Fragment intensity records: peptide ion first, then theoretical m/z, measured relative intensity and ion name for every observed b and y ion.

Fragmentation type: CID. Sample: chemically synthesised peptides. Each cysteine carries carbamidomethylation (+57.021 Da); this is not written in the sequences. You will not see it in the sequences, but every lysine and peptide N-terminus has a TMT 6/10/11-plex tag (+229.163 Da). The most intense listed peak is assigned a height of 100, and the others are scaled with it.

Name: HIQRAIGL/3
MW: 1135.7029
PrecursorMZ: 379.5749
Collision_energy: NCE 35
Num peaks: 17
132.102 4 y1
184.118 2 b1^2
189.123 9 y2
240.660 1 b2^2
302.207 2 y3
304.690 5 b3^2
329.206 1 y6^2
367.229 28 b1
382.740 5 b4^2
385.748 13 y7^2
418.259 17 b5^2
474.801 50 b6^2
480.313 4 b2
503.311 100 b7^2
529.346 9 y5
657.404 11 y6
770.488 1 y7

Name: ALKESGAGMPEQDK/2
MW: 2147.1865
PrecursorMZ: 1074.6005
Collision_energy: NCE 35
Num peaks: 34
376.276 60 y1
414.291 4 b2
491.303 9 y2
558.345 5 b7^2
586.856 3 b8^2
619.361 22 y3
652.376 21 b9^2
689.330 1 y11^2
748.404 4 y4
765.424 2 b11^2
771.549 28 b3
829.453 2 b12^2
845.457 100 y5
867.958 14 y12^2
886.966 38 b13^2
900.592 42 b4
924.500 28 y13^2
976.497 12 y6
987.624 24 b5
1033.519 38 y7
1044.645 18 b6
1104.556 12 y8
1115.682 29 b7
1161.577 20 y9
1172.704 29 b8
1248.609 36 y10
1303.744 85 b9
1377.652 17 y11
1400.797 3 b10
1529.840 25 b11
1657.898 11 b12
1734.910 6 y12
1772.925 83 b13
1847.994 3 y13

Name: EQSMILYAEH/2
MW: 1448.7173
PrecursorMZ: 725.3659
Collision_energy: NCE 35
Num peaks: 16
285.119 8 y2
356.156 14 y3
359.213 2 b1
487.271 4 b2
519.220 20 y4
574.303 4 b3
632.304 12 y5
705.344 20 b4
745.388 4 y6
818.428 54 b5
931.512 82 b6
963.460 2 y8
1091.519 2 y9
1094.575 44 b7
1165.612 41 b8
1294.655 100 b9